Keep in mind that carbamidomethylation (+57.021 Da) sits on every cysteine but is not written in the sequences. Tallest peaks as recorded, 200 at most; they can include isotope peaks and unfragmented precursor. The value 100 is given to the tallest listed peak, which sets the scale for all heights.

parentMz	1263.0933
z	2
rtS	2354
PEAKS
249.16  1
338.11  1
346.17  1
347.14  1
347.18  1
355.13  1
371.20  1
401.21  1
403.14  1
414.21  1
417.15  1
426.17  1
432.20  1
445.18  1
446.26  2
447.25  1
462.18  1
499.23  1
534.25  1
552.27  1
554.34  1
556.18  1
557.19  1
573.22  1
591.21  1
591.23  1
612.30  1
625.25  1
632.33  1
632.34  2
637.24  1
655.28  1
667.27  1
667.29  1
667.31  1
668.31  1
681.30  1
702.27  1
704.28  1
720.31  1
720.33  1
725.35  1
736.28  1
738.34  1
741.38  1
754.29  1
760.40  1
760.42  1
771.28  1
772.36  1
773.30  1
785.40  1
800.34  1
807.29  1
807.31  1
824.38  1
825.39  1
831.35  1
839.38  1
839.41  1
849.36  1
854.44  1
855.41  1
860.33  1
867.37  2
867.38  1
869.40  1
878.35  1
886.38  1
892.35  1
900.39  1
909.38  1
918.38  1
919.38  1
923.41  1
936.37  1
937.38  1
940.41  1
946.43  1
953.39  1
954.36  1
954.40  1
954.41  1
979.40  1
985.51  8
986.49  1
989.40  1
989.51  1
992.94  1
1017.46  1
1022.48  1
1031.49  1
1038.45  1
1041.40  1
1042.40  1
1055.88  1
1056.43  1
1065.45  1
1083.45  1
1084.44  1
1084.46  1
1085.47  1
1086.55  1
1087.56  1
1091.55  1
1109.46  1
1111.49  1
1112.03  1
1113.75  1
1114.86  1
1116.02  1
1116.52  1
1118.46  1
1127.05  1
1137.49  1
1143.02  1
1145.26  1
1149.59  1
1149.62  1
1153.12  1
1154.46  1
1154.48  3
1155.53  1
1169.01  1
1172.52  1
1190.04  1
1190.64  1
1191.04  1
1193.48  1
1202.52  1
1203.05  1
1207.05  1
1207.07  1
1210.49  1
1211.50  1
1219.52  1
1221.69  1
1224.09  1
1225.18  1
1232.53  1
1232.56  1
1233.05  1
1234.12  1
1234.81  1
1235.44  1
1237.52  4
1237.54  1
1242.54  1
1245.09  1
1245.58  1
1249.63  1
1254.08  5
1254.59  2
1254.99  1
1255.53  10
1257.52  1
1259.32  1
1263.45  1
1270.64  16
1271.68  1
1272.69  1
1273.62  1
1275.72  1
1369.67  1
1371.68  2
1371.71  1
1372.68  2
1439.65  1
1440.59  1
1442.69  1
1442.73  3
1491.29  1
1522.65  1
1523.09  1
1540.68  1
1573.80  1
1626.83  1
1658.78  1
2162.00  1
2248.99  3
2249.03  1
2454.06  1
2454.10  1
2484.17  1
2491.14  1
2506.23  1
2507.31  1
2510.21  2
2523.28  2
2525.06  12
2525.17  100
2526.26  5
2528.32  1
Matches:
#1 IYSTSDAESEATPSTPQQWDIAK (prob. 0.90)
PTMs: none
Elemental formula: C109H165N27O42
Theoretical neutral mass: 2524.1605 Da
Mass error: +4.6 ppm
Matched intensity: 67%
Backbone bonds with an ion: 15 of 22
From protein: Peptidase T (pepT, A0A3M7TBY1)
Stretches of unproven order: I1-Y2, T4-S5, P13-S14, P16-Q17, D20-K23
Peak assignments: 249.16 (a2); 346.17 (b3-H2O); 403.14 (internal-SDAE); 446.26 (y4); 534.25 (b5-H2O); 552.27 (b5); 632.34 (y5); 667.29 (b6); 720.33 (b7-H2O); 738.34 (b7); 760.40 (y6); 839.38 (a8); 849.36 (b8-H2O); 867.37 (b8); 954.41 (b9); 985.51 (y8); 1022.48 (y19-NH3++); 1065.45 (b10-H2O); 1083.45 (b10); 1086.55 (y9); 1087.56 (y9 isotope); 1116.02 (y21-H2O++); 1116.52 (y21-H2O++ isotope); 1154.48 (b11); 1237.52 (b12-H2O); 1254.08 (precursor-H2O++); 1254.59 (precursor-H2O++ isotope); 1255.53 (b12); 1270.64 (y11); 1371.68 (y12); 1372.68 (y12 isotope); 1442.73 (y13); 1522.65 (b15-H2O); 1540.68 (b15); 1658.78 (y15); 2162.00 (y20); 2249.03 (y21); 2525.17 (precursor)

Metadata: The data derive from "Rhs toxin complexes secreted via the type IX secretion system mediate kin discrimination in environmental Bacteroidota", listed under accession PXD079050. Sample from Chryseobacterium nematophagum. Sample details: material: culture supernatant (secreted proteins); time: overnight culture; extract: TCA precipitation. The proteins underwent trypsin digestion. Analysis was carried out on timsTOF HT.